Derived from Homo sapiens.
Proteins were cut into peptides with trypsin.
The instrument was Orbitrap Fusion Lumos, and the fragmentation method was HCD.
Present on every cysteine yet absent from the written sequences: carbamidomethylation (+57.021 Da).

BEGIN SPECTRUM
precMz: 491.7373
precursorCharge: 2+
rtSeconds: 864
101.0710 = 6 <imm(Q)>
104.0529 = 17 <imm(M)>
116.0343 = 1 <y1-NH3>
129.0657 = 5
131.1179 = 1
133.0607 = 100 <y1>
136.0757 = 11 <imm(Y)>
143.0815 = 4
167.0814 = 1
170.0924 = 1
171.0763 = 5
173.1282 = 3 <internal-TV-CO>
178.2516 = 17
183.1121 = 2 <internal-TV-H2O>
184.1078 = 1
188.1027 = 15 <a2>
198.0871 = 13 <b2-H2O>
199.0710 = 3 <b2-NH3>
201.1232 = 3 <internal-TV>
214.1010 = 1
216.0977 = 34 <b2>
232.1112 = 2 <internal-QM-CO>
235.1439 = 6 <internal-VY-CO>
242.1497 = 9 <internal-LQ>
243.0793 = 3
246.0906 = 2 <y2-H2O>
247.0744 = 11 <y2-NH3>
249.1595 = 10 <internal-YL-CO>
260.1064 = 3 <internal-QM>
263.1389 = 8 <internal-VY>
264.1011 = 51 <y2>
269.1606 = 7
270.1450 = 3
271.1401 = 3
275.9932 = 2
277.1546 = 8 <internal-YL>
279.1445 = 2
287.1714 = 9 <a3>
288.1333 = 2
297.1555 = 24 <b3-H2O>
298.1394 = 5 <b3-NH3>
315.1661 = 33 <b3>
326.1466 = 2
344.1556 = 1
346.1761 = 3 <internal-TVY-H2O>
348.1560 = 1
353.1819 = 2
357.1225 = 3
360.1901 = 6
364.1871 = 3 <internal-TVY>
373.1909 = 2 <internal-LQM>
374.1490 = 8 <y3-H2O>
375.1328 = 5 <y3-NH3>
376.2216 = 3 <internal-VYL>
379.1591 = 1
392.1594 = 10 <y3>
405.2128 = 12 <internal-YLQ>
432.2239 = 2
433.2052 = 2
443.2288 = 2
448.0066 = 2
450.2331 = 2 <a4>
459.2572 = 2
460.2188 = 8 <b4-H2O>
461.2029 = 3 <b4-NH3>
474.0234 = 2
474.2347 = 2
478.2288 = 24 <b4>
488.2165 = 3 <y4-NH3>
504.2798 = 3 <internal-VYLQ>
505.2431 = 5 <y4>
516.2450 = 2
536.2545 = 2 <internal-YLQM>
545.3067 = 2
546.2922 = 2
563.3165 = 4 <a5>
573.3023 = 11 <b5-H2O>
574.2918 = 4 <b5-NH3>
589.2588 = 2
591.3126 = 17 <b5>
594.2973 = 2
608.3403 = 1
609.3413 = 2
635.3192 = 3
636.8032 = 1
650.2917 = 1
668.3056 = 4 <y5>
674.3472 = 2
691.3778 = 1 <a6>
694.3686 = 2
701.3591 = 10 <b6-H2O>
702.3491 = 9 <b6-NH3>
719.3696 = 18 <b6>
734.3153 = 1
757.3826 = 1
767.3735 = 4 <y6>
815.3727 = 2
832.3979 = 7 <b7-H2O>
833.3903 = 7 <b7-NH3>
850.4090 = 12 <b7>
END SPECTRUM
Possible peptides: {"NTVYLQMN": "99%"}
Mods: none | Elemental formula: C42H67N11O14S | Monoisotopic mass: 981.4590 Da | Precursor mass error: +1.1 ppm | Intensity explained: 84% | Bond coverage: 6 of 7 | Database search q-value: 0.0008 | From protein: Immunoglobulin alpha-2 heavy chain (P0DOX2) | Species: Homo sapiens | Termini: one end was not made by the enzyme | Order taken from the database: N1-T2